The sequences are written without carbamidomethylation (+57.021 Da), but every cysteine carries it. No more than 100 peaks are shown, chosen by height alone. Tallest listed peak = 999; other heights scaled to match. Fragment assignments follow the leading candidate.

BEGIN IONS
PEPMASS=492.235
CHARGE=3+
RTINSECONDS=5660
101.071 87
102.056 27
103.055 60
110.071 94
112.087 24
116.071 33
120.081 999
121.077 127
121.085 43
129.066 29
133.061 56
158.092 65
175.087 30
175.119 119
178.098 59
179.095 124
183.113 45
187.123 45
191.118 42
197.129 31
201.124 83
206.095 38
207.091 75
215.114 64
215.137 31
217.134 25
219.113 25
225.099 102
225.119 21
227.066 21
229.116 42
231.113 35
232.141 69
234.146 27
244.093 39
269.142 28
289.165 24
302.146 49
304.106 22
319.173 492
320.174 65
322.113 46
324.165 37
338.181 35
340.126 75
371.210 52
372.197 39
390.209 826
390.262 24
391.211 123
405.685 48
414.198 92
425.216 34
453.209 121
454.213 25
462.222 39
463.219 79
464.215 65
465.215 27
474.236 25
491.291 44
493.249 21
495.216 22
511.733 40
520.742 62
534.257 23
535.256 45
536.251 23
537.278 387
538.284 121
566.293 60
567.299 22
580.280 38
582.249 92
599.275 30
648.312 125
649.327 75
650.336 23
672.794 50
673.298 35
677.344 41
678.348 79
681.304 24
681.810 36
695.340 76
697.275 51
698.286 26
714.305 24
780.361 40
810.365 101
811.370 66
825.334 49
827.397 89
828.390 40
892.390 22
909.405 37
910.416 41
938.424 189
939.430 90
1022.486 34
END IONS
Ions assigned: 120.08 (Imm-F); 390.21 (y(4)); 319.17 (y(3)); 537.28 (y(5)); 938.42 (b(8)); 648.31 (y(6)-NH3); 391.21 (y(4) M+1); 453.21 (b(4)); 538.28 (y(5) M+1); 175.12 (y(1)); 225.10 (int SH); 810.37 (b(7)); 110.07 (Imm-H); 939.43 (b(8) M+1); 101.07 (Imm-Q); 201.12 (a(2)); 695.34 (b(6)); 340.13 (int DSH); 232.14 (y(2)); 811.37 (b(7) M+1); 158.09 (y(1)-NH3); 320.17 (int SHL-H2O); 215.11 (y(2)-NH3); 566.29 (b(5)); 672.79 (y(12)-NH3(2+)); 302.15 (y(3)-NH3); 405.69 (b(7)(2+)); 322.11 (int DSH-H2O); 121.09 (Imm-F M+1); 229.12 (b(2)); 191.12 (int FA-CO); 910.42 (y(8) M+1); 780.36 (y(7)); 372.20 (y(4)-H2O); 244.09 (int DQ); 580.28 (y(10)(2+)); 324.17 (y(6)-H2O(2+)); 909.41 (y(8)); 681.81 (y(12)(2+) M+1); 338.18 (int SHL); 673.30 (y(12)-NH3(2+) M+1); 425.22 (a(4)); 1022.49 (y(9)); 269.14 (y(5)(2+)); 102.06 (Imm-E); 454.21 (b(4) M+1); 219.11 (int FA); 681.30 (y(12)(2+)); 112.09 (Imm-R-NH3); 495.22 (int HLED); 892.39 (y(8)-NH3); 567.30 (b(5) M+1)
Possible peptides:
#1 LDSHLEDQFASGR (prob. 99%)
Modified residues: none | Calculated mass: 1473.6848 Da | Precursor neutral mass: 1473.683 Da | Order not shown by the fragments: none

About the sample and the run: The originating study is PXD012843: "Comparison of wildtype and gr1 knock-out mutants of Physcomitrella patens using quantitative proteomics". The sample is from Physcomitrium patens. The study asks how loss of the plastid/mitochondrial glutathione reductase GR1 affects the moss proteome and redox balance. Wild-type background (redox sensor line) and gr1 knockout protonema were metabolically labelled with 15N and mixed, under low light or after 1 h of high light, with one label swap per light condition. Experimental condition: material: protonema; treatment: low light; mixed genotypes: wild type background (plastid roGFP2 sensor line) and gr1 knockout. The digesting enzyme was trypsin. Spectra from Q Exactive, fragmentation method HCD.